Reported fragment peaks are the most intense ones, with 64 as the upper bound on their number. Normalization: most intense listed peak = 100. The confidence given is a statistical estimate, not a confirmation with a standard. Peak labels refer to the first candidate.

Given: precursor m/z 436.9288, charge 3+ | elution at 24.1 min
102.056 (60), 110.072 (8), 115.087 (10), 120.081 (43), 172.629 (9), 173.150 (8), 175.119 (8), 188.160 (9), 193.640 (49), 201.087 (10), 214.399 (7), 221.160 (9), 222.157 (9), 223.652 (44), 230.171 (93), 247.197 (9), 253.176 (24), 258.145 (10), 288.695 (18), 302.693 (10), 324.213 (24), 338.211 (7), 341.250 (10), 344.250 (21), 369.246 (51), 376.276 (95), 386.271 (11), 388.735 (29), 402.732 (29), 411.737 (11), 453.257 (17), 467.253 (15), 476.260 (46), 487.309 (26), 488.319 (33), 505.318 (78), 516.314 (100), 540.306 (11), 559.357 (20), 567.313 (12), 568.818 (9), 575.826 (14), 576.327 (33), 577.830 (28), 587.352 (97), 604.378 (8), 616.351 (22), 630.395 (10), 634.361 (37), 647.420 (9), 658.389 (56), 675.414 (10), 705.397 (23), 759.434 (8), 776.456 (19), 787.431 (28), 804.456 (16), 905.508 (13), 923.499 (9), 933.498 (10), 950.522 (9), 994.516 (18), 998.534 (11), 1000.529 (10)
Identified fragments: 376.28 y(1), 505.32 y(2), 634.36 y(3), 705.40 y(4), 923.50 y(6), 386.27 b(1), 193.64 b(1)²⁺, 604.38 b(3), 302.69 b(3)²⁺, 675.41 b(4), 338.21 b(4)²⁺, 804.46 b(5), 402.73 b(5)²⁺, 933.50 b(6), 467.25 b(6)²⁺, 487.31 y(2)-H2O, 616.35 y(3)-H2O, 516.31 b(2)-NH3, 587.35 b(3)-NH3, 658.39 b(4)-NH3, 787.43 b(5)-NH3, 647.42 a(4), 905.51 a(6), 201.09 int AE, 102.06 Imm-E, 120.08 Imm-F, 230.17 intact tag
Proposed peptide: [TMT6plex]-RFAAEEK[TMT6plex]
Assignment confidence: 0.99
Theoretical neutral mass: 1307.7603 Da
Mass error: +3.2 ppm
Intensity explained: 60%
Bonds covered: 5 of 6
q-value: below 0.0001
Source protein: Titin (Ttn, A2ASS6)
Residues: 10349-10355
Species: Mus musculus
Measured neutral mass: 1307.765 Da
Stretches of unproven order: F2-A3

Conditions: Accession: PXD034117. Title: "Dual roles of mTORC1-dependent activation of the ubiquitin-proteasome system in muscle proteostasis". Sample source (organism): Mus musculus. Experimental condition: material: skeletal muscle. The peptides come from proteins digested with trypsin. Tandem mass spectra were obtained on Q Exactive HF.